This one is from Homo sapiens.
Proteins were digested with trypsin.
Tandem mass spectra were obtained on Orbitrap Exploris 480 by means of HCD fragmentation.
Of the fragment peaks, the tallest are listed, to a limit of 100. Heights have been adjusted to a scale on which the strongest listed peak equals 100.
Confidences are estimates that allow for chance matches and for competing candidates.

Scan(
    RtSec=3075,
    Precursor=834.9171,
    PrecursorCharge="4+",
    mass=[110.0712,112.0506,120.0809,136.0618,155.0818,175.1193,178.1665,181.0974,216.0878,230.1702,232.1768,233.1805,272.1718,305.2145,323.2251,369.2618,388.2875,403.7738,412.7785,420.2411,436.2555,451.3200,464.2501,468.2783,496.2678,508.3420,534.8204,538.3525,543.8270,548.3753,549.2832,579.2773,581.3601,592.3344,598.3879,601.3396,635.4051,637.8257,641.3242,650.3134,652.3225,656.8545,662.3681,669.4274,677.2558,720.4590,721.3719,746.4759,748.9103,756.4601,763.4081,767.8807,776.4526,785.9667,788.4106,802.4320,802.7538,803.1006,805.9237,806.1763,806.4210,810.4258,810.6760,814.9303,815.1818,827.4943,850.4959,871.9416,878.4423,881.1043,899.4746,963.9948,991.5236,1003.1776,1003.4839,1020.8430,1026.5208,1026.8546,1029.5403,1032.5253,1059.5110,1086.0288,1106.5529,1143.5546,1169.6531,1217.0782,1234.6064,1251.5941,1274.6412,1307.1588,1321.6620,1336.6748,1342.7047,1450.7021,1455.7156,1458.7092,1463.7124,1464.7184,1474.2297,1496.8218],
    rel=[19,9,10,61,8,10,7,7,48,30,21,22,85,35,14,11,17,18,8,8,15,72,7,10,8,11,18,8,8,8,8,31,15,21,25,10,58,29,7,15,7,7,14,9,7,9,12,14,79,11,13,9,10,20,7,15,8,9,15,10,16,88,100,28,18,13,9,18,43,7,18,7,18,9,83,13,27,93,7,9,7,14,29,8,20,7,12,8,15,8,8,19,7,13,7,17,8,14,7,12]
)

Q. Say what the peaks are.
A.
* 120.0809 = imm(F)
* 305.2145 = intact tag
* 369.2618 = b1 2+
* 403.7738 = b2-H3PO4 2+
* 451.3200 = y1
* 534.8204 = b4-H3PO4 2+
* 581.3601 = y2-NH3
* 592.3344 = b5-H3PO4 2+
* 598.3879 = y2
* 641.3242 = b5 2+
* 656.8545 = b6-H3PO4 2+
* 669.4274 = y3
* 721.3719 = b7-H3PO4 2+
* 748.9103 = y12 2+
* 756.4601 = y4
* 806.4210 = y13 2+
* 810.4258 = precursor-H3PO4 4+
* 810.6760 = precursor-H3PO4 4+ isotope
* 827.4943 = y5
* 871.9416 = b10-H3PO4 2+
* 899.4746 = y15 2+
* 963.9948 = y16 2+
* 1086.0288 = y18 2+
* 1143.5546 = y19 2+
* 1169.6531 = y9
* 1217.0782 = y20 2+
* 1251.5941 = y21-H3PO4 2+
* 1496.8218 = y12

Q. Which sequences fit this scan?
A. [+304.2071]-K[+304.2071]S[+79.9663]FDDEESVDGNRPSSAASAFK[+304.2071]
Certainty: 99%

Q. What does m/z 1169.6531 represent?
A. Peak at m/z 1169.6531, assigned y9: the last 9 residues (PSSAASAFK), charge 1+.

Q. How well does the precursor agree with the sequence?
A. m/z calculated: 834.9196. Resulting error: -3.0 ppm.

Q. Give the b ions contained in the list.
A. b1 and b5.